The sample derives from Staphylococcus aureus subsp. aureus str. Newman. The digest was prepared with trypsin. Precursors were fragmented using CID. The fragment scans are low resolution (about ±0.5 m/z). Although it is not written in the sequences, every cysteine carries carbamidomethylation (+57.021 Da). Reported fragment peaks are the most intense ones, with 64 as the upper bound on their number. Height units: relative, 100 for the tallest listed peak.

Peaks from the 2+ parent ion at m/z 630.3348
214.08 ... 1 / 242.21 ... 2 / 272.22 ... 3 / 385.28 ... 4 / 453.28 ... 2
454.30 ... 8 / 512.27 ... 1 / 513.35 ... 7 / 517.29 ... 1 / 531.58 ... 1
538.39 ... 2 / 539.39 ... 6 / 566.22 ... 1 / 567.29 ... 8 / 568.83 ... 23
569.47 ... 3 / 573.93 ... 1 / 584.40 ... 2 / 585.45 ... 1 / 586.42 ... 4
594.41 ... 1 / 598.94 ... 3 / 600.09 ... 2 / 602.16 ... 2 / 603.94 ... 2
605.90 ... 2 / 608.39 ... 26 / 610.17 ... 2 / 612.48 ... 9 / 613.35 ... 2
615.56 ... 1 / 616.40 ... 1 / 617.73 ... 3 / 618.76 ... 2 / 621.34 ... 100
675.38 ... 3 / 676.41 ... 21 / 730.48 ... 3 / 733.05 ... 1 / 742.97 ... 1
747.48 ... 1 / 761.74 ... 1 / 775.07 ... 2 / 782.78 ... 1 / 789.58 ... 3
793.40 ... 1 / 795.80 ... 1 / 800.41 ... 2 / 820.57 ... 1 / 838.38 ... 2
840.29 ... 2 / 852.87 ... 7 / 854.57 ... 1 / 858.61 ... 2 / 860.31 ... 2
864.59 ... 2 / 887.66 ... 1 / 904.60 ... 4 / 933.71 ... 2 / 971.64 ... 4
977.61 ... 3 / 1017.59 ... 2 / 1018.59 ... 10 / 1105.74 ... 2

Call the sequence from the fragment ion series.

Since the precursor at m/z 630.3348 has charge 2+, its neutral mass is 1258.655 Da.

y ladder as read from the C-terminus, with water plus a proton (19.018) as the base:
y2 272.22: +253.20 = a gap, perhaps P + R
y3 385.28: +113.06 = L/I
y4 513.35: +128.07 = K/Q
y5 676.41: +163.06 = Y
y6 789.58: +113.17 = L/I
y7 904.60: +115.02 = D
y8 1018.59: +113.99 = N
Intact peptide (MH+) less the final y ion: 241.07 = a gap, perhaps K/Q + L/I

The b ladder begins at 1.007 (a proton) and is read from the N-terminus:
b2 242.21: +241.20 = a gap, perhaps K/Q + L/I
b? 584.40: +342.19 = a gap, perhaps R + W

The steps fix [241.20 Da]NDLY(K/Q)L[253.20 Da], where a mass stands for residues that they leave open. Any L could be I.

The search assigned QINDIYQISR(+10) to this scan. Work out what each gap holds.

241.20 Da is QI, whose residues add up to 241.143.
253.20 Da is SR(+10), whose residues add up to 253.141.
The peptide's calculated mass is 1258.655 Da.

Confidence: 99%
Assignments:
242.21 b2
272.22 y2
385.28 y3
454.30 b4-NH3
513.35 y4
567.29 b5-NH3
584.40 b5
621.34 precursor-H2O 2+
676.41 y5
730.48 b6-NH3
789.58 y6
904.60 y7
971.64 b8-NH3
1018.59 y8